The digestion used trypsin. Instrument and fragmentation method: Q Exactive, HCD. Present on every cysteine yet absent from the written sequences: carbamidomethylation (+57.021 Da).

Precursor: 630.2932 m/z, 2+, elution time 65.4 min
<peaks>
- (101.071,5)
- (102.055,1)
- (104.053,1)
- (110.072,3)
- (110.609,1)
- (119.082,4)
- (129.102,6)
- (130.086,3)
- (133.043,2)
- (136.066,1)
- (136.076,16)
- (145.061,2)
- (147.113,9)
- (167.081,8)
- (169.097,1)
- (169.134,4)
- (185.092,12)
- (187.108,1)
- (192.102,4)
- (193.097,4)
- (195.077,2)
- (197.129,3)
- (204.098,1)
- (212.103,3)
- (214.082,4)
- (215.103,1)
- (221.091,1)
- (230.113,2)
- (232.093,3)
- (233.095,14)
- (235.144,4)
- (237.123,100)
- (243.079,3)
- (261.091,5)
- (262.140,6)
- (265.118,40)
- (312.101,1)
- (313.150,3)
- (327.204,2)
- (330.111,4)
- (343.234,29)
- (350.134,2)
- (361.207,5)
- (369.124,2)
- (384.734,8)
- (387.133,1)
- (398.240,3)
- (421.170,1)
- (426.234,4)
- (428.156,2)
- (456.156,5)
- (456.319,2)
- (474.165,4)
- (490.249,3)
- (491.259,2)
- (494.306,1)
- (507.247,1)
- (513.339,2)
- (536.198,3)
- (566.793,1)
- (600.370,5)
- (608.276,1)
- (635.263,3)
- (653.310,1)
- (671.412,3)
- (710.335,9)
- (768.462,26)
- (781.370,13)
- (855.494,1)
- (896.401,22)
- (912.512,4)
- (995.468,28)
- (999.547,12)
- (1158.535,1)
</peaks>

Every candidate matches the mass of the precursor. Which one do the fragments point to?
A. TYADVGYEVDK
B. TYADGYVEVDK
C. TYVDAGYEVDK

Answer C: TYVDAGYEVDK. Matching b and y ions: 9 for A, 7 for B and 11 for C.

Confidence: 99%
Identified fragments: [(102.055, "immonium E"), (129.102, "y1-H2O"), (130.086, "y1-NH3"), (136.076, "immonium Y"), (147.113, "y1"), (187.108, "int(VD-CO)"), (193.097, "int(GY-CO)"), (215.103, "int(VD)"), (221.091, "int(GY)"), (237.123, "a2"), (262.140, "y2"), (265.118, "b2"), (350.134, "int(GYE)"), (361.207, "y3"), (421.170, "int(AGYE)"), (490.249, "y4"), (653.310, "y5"), (710.335, "y6"), (781.370, "y7"), (896.401, "y8"), (995.468, "y9"), (1158.535, "y10")]
Another precursor seems to contribute: EMSGSPASGIPVK/2 at m/z 630.32, with b2 261.091, y3 343.234, y4 456.319, y5 513.339, y6 600.370, y7 671.412, y8 768.462, y9 855.494, y10 912.512, y11 999.547